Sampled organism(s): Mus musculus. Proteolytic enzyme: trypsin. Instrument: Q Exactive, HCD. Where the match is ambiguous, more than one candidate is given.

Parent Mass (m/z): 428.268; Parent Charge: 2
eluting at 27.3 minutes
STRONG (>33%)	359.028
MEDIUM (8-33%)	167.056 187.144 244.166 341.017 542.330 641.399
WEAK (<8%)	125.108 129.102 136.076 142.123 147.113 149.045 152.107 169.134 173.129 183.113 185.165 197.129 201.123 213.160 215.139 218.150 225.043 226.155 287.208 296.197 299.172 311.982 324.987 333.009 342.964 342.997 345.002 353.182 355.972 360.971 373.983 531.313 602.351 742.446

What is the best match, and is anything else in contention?
LTVLGQPK
Chance of being right: 0.99

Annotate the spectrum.
129.102 → y1-H2O
147.113 → y1
187.144 → a2
197.129 → b2-H2O
215.139 → b2
226.155 → y2-H2O
244.166 → y2
296.197 → b3-H2O
299.172 → int(LGQ)
542.330 → y5
641.399 → y6
742.446 → y7

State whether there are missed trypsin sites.
None.